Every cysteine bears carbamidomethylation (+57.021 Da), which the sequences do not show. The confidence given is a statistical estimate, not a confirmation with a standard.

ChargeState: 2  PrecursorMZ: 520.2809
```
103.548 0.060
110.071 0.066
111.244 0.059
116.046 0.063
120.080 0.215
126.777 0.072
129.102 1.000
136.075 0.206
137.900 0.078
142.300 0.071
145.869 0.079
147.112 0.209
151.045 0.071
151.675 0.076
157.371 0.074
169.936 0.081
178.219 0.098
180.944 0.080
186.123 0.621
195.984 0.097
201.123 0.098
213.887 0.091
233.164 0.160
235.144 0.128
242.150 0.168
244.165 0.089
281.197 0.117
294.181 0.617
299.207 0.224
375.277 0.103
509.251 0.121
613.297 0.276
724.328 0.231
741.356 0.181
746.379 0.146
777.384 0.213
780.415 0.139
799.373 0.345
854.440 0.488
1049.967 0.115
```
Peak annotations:
y1+ 147.11
y2+ 294.18
y5+ 613.30
y6+ 741.36
y7+ 854.44
b2+ 186.12
b3+ 299.21
b7+ 746.38
y1-H2O+ 129.10
y6-NH3+ 724.33
b3-H2O+ 281.20
int. IQ 242.15
imm. F 120.08
Proposed sequence: GKIQGFDFK (confident)
Chemical formula: C49H74N12O13
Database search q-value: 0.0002
From protein: Chalcone isomerase domain-containing protein (Fjoh_0456, A5FMS3)
Location: 159-167
Measured neutral mass: 1038.547 Da

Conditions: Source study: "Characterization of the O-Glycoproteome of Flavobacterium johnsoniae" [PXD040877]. The sample originates from Flavobacterium johnsoniae UW101. Sample details: strain: UW101; extract: SDS-PAGE gel bands, trypsin digest. Enzyme used for proteolysis: trypsin. Mass spectrometer used: Orbitrap Fusion Lumos.